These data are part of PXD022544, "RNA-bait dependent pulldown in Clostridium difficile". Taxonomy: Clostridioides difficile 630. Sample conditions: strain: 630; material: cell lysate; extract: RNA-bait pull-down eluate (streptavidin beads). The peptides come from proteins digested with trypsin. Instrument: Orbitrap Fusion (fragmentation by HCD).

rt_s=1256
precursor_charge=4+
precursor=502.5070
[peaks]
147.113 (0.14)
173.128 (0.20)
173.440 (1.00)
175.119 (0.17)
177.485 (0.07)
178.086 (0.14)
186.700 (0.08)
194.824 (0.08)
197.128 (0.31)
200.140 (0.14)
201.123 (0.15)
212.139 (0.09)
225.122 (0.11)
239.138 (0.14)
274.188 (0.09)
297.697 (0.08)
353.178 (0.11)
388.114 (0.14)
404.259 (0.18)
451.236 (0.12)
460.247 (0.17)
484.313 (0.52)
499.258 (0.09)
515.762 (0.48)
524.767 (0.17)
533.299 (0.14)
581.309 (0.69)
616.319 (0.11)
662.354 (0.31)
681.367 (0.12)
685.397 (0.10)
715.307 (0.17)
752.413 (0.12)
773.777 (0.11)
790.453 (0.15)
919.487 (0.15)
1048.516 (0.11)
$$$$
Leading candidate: QIQEM(ox)SIIEEKEEKTR [99%]
Modifications: oxidation on M5
Elemental formula: C83H143N23O32S
Precursor error: -0.1 ppm
Intensity explained: 52%
Protein match: ABC-type transport system, ATP-binding protein (CD630_01700, Q18CQ9)
Location: 540-555
Observed mass: 2005.999 Da
Stretches of unproven order: Q1-E4, S6-I7, K14-T15
Labelled peaks: 175.119 -> y1 | 404.259 -> y3 | 533.299 -> y4 | 662.354 -> y5 | 790.453 -> y6 | 919.487 -> y7 | 460.247 -> y7(2+) | 1048.516 -> y8 | 524.767 -> y8(2+) | 581.309 -> y9(2+) | 681.367 -> y11(2+) | 499.258 -> b4 | 451.236 -> y7-18(2+) | 515.762 -> y8-18(2+) | 225.122 -> b2-17 | 353.178 -> b3-17 | 715.307 -> b6-18 | 173.128 -> internal SI-28 | 201.123 -> internal SI